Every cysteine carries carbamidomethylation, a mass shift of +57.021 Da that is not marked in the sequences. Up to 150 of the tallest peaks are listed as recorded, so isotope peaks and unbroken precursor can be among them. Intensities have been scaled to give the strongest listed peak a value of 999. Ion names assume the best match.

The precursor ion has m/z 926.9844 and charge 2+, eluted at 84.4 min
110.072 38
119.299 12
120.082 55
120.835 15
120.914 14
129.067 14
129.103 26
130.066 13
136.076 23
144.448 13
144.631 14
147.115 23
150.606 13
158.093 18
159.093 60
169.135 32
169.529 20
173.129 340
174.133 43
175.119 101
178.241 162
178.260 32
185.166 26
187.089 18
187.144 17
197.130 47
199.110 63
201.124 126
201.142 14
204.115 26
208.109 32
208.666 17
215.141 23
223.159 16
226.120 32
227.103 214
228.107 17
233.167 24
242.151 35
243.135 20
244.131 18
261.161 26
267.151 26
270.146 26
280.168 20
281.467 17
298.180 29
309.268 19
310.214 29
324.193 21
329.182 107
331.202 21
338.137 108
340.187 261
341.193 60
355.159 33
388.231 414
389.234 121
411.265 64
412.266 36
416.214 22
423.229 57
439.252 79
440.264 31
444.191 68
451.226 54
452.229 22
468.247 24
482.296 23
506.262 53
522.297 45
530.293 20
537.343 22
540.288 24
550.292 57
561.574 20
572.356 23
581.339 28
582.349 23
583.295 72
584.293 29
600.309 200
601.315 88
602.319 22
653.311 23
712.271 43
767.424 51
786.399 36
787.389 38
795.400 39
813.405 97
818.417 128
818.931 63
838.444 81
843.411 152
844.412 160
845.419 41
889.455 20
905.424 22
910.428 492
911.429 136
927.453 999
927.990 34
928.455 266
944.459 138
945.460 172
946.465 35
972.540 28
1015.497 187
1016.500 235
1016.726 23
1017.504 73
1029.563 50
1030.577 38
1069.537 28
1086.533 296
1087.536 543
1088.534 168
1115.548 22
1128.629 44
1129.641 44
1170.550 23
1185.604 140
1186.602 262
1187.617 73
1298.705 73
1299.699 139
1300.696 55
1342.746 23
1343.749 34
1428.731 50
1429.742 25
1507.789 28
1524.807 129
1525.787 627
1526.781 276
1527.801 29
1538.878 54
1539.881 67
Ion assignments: y1-NH3 = 158.093, imm W = 159.093, a2 = 173.129, a2 iso1 = 174.133, y1 = 175.119, b2 = 201.124, int AAT-H2O = 226.120, int VAA = 242.151, int AAT = 244.131, b3 = 329.182, int PEL = 340.187, int PEL iso1 = 341.193, int QPE = 355.159, y4 = 388.231, y4 iso1 = 389.234, int IQPE = 468.247, y6 = 600.309, y6 iso1 = 601.315, y6 iso2 = 602.319, b7 = 767.424, y16-NH3++ = 818.417, y8 = 843.411, y8 iso1 = 844.412, y8 iso2 = 845.419, y9 = 944.459, y10 = 1015.497, y10 iso1 = 1016.500, y10 iso2 = 1017.504, y11 = 1086.533, y12 = 1185.604
Rank 1: SIQPELVAATGWPDGGVR, very high, 99%
Explained intensity: 32%
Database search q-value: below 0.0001
Order taken from the database: S1-I2, P4-L6, G11-W12, P13-D14, G15-V17

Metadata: Sample organism: Moorella thermoacetica ATCC 39073. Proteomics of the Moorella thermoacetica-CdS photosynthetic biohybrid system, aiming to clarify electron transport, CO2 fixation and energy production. Conditions of this sample: strain: ATCC 39073. Proteins were proteolysed with trypsin. Instrument: Orbitrap Fusion Lumos (fragmentation by HCD).